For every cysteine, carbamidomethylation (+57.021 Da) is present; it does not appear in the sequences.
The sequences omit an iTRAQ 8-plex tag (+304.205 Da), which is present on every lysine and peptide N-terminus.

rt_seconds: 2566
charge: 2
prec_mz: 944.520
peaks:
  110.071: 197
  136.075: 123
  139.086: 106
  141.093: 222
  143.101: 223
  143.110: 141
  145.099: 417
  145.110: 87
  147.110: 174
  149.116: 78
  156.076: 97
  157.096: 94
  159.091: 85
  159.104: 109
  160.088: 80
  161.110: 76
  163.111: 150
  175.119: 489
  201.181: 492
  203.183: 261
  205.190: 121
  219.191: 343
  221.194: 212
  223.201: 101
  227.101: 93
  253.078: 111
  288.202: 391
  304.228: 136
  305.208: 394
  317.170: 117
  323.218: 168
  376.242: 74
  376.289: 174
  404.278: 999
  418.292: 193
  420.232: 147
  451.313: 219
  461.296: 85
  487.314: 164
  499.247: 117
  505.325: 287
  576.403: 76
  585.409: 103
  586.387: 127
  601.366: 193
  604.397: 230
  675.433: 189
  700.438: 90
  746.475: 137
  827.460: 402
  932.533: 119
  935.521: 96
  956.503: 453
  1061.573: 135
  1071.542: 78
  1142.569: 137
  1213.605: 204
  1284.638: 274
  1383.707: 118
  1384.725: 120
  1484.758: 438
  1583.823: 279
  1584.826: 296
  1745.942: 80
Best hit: VTVAAADEPEALELR (0.99)
Molecular formula: C75[13C]7H138N21[15N]O28
Monoisotopic mass: 1887.0256 Da
Matched intensity: 47%
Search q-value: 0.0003
Source protein: NIF3-like protein 1 (C7M84_021984, A0A423U835)
Residues: 188-202
Marked peaks:
  175.119 y1
  227.101 internal-EP
  288.202 y2
  376.289 a1
  404.278 b1
  487.314 b2-H2O
  505.325 b2
  576.403 a3
  586.387 b3-H2O
  601.366 y5
  604.397 b3
  675.433 b4
  746.475 b5
  827.460 y7
  932.533 b7
  935.521 parent-H2O++
  956.503 y8
  1061.573 b8
  1071.542 y9
  1142.569 y10
  1213.605 y11
  1284.638 y12
  1383.707 y13
  1484.758 y14

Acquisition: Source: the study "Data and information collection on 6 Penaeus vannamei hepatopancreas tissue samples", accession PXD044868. Biological source: Penaeus vannamei. Experimental condition: material: hepatopancreas; treatment: white spot syndrome virus infection; time: 12 h post infection. Proteins were subjected to digestion with trypsin. Acquisition was done on Q Exactive HF.